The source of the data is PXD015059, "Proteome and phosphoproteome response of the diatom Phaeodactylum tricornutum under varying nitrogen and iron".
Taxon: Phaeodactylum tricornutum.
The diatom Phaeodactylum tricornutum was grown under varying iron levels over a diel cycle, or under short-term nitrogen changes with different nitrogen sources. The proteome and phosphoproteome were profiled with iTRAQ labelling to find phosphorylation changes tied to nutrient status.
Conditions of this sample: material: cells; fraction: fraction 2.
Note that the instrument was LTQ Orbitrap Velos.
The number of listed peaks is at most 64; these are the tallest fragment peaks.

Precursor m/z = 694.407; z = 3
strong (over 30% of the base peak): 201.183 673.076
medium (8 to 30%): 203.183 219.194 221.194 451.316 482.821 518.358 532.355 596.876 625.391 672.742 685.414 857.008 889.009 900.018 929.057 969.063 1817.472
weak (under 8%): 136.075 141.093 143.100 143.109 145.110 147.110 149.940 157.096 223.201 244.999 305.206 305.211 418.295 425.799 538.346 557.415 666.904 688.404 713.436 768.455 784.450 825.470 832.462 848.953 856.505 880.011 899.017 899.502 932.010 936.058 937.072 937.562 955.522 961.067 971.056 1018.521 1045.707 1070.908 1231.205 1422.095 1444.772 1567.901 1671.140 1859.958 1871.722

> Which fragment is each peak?
451.32 is y_1 +K[iTRAQ8plex]; 538.35 is y_2 +S; 685.41 is y_3 +F; 1018.52 is y_6 +EGM[Oxidation]; 418.30 is b_1 +[iTRAQ8plex]-L; 425.80 is b_2++ +K[iTRAQ8plex]; 482.82 is b_3++ +N; 532.36 is b_4++ +V; 596.88 is b_5++ +E; 625.39 is b_6++ +G; 768.46 is y_4-CH4SO; 825.47 is y_5-CH4SO; 673.08 is precursor-CH4SO+++; 688.40 is precursor-H2O+++; 305.21 is tag ion

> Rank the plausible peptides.
[iTRAQ8plex]-LK[iTRAQ8plex]NVEGM[Oxidation]FSK[iTRAQ8plex]
How sure: very strong, 99%

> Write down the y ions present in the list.
y1, y2, y3 and y6.